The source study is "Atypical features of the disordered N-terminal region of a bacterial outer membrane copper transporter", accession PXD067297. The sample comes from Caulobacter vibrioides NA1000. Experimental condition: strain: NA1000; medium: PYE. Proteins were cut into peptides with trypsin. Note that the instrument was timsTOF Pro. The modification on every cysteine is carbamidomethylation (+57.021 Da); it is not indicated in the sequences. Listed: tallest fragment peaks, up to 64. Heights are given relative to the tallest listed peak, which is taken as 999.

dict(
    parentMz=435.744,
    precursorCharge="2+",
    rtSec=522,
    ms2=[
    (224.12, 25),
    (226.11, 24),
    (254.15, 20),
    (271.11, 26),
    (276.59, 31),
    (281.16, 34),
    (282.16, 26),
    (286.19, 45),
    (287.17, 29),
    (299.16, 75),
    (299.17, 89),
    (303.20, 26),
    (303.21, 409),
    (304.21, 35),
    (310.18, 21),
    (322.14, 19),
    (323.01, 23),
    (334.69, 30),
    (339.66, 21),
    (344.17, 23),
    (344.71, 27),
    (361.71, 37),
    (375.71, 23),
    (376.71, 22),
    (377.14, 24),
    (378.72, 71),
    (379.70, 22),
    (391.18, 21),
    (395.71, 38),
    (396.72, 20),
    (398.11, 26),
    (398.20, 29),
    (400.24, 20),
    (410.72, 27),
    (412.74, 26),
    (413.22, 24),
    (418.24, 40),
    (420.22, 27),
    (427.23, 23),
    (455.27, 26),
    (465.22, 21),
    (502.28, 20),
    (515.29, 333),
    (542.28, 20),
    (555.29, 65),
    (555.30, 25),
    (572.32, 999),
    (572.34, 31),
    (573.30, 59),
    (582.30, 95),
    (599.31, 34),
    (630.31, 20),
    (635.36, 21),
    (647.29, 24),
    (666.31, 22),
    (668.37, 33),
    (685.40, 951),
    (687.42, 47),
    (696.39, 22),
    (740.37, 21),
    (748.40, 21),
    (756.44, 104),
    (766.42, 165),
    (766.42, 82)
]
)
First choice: NALGPDKR
Probability correct: 0.99
Molecular formula: C36H63N13O12
Theoretical neutral mass: 869.4719 Da
Backbone bonds with an ion: 6 of 7
Species: Caulobacter vibrioides
Peak assignments: y2 303.21 | y3 418.24 | y4 515.29 | y5 572.32 | y6 685.40 | y7 756.44 | y7++ 378.72 | b3 299.17 | y2-NH3 286.19 | y3-H2O 400.24 | y5-NH3 555.29 | y6-NH3 668.37 | y6-NH3++ 334.69 | b3-H2O 281.16 | prec-NH3++ 427.23 | int(GPDK) 398.20